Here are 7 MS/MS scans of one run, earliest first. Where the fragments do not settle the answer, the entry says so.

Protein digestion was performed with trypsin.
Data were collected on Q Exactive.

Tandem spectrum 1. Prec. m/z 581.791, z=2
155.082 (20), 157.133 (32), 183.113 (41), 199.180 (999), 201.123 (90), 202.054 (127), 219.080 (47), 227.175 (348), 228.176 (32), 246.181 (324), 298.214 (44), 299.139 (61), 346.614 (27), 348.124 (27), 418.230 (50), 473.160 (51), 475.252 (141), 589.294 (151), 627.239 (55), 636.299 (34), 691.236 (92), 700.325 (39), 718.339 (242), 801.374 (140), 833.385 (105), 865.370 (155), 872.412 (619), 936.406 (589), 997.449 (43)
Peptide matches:
* IIAMEEGGDVK isolated at M+1, strong, 90%
Peak labels:
m/z 199.180: a2
m/z 227.175: b2
m/z 246.181: y2
m/z 475.252: y5
m/z 801.374: b8
m/z 418.230: y4
m/z 298.214: b3

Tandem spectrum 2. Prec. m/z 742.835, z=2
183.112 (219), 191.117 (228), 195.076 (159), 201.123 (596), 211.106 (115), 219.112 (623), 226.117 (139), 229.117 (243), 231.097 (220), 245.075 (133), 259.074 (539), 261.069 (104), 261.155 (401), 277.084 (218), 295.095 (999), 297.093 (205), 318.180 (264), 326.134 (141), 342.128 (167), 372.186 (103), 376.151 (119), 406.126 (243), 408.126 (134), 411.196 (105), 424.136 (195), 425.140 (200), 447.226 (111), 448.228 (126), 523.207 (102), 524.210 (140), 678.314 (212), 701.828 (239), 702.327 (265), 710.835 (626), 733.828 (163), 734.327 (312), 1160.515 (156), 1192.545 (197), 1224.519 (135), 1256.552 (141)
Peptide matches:
* EVDEQM(+15.99)INVQNK + a sodium ion in place of a proton (+21.982 Da) (site open), very weak, 15%
* EVDEQM(+15.99)LNVQNK with a sodium ion in place of a proton (+21.982 Da) (unlocalised), very weak, 15%
* other, moderate, 70%
Peak labels (top candidate):
m/z 710.835: precursor-CH4SO^2+
m/z 201.123: a2
m/z 261.155: y2
m/z 734.327: precursor-NH3^2+
m/z 229.117: b2
m/z 678.314: y11^2+
m/z 733.828: precursor-H2O^2+
m/z 1160.515: b10-CH4SO
m/z 326.134: b3-H2O
m/z 1256.552: y10
m/z 1224.519: b10
m/z 211.106: b2-H2O
m/z 372.186: y3-NH3

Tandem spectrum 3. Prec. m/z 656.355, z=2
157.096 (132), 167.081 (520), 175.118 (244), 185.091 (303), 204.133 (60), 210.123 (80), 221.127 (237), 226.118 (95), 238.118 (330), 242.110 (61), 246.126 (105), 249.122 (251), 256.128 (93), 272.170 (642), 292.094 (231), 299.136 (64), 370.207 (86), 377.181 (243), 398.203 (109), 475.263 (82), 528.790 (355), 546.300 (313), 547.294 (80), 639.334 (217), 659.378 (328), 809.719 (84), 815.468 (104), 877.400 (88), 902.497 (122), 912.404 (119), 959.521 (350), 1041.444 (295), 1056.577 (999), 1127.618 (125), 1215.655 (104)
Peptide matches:
* PSAPGSGVIAGGSVR, very strong, 99%
Peak labels:
m/z 1056.577: y12
m/z 167.081: b2-H2O
m/z 528.790: y12^2+
m/z 959.521: y11
m/z 238.118: b3-H2O
m/z 659.378: y7
m/z 546.300: y6
m/z 185.091: b2
m/z 175.118: y1
m/z 157.096: a2
m/z 1127.618: y13
m/z 902.497: y10
m/z 398.203: PGSGV internal
m/z 815.468: y9
m/z 226.118: APG internal
m/z 256.128: b3
m/z 475.263: y5
m/z 299.136: PGSG internal

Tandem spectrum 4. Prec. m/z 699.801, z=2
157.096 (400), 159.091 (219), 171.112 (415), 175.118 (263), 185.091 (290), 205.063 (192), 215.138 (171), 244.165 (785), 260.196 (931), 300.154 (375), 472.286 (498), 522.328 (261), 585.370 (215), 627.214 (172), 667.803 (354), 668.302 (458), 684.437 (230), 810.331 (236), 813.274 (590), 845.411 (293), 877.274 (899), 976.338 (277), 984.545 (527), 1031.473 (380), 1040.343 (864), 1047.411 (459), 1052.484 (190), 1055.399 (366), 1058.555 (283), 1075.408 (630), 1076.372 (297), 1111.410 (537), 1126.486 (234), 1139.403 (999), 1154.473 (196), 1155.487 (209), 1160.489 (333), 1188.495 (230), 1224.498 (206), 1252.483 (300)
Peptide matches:
* M(+15.99)GYWDADYVIK, carrying a sodium ion in place of a proton (+21.982 Da) at an undetermined site, strong, 90%
Peak labels:
m/z 1139.403: b9
m/z 260.196: y2
m/z 877.274: b7
m/z 1040.343: b8
m/z 1075.408: b9-CH4SO
m/z 813.274: b7-CH4SO
m/z 1111.410: a9
m/z 668.302: precursor-CH4SO^2+ iso1
m/z 1031.473: y8
m/z 667.803: precursor-CH4SO^2+
m/z 1252.483: b10
m/z 845.411: y7
m/z 976.338: b8-CH4SO
m/z 522.328: y4
m/z 1188.495: b10-CH4SO
m/z 159.091: Imm-W
m/z 1224.498: a10
m/z 205.063: b2

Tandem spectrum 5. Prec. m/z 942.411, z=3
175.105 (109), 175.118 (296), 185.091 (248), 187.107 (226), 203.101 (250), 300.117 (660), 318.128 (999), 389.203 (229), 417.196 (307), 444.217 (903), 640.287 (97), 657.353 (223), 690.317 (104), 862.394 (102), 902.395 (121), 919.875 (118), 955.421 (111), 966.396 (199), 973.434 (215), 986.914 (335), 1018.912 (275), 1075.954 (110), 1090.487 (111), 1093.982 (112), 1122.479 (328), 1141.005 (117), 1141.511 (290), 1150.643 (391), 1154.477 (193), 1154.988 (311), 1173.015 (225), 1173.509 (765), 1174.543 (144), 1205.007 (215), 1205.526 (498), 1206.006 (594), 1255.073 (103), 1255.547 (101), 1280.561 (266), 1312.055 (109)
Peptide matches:
* TTDVTGTIAQFTSDDGSTAEMVMPGDR and a sodium ion in place of a proton (+21.982 Da), position not fixed by the fragments, weak, 40%
* other, weak, 60%
Peak labels:
m/z 318.128: b3
m/z 444.217: y4
m/z 300.117: b3-H2O
m/z 417.196: b4
m/z 175.118: y1
m/z 1018.912: y19^2+
m/z 203.101: b2
m/z 185.091: b2-H2O
m/z 389.203: a4
m/z 1205.007: y23^2+
m/z 175.105: a2
m/z 1312.055: y25^2+

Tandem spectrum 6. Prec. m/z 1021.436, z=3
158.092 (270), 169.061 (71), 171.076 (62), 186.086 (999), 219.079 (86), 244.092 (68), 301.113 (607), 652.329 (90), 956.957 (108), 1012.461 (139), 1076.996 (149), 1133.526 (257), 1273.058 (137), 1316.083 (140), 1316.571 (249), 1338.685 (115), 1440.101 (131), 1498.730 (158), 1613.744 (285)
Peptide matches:
* NADMSEDMQQDAIDCAAQAMEKYNIEK, weak, 60%
* other, weak, 40%
Peak labels:
m/z 186.086: b2
m/z 301.113: b3
m/z 1613.744: y14
m/z 158.092: a2
m/z 1498.730: y13
m/z 1316.083: y23^2+
m/z 1012.461: y18-NH3^2+
m/z 956.957: y17^2+
m/z 169.061: b2-NH3

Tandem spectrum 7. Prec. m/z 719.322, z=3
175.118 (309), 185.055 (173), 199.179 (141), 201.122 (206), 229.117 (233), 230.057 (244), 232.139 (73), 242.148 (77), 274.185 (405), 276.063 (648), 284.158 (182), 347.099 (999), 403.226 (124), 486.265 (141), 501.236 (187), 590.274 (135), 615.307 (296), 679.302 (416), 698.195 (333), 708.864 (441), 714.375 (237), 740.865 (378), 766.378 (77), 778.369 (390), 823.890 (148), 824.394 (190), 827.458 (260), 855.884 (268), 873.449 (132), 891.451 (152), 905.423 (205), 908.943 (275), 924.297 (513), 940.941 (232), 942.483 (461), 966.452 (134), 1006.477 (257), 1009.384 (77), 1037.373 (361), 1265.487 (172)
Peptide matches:
* C(+57.02)DAVDDPELIDLVEM(+15.99)EVR with a sodium ion in place of a proton (+21.982 Da) (unlocalised), strong, 90%
Peak labels:
m/z 347.099: b3
m/z 276.063: b2
m/z 924.297: b8
m/z 942.483: y8-CH4SO
m/z 708.864: y12-CH4SO^2+
m/z 679.302: y5
m/z 274.185: y2
m/z 778.369: y6
m/z 740.865: y12^2+
m/z 1037.373: b9
m/z 175.118: y1
m/z 615.307: y5-CH4SO
m/z 908.943: y16-CH4SO^2+
m/z 855.884: y14^2+
m/z 827.458: y7-CH4SO
m/z 1006.477: y8
m/z 714.375: y6-CH4SO
m/z 229.117: ID internal
m/z 940.941: y16^2+
m/z 201.122: ID-CO internal
m/z 905.423: y15^2+
m/z 824.394: y14-CH4SO^2+ iso1
m/z 1265.487: b11
m/z 891.451: y7
m/z 823.890: y14-CH4SO^2+
m/z 486.265: y4-CH4SO
m/z 590.274: PE(+21.98)LID internal
m/z 873.449: y7-H2O
m/z 403.226: y3
m/z 1009.384: a9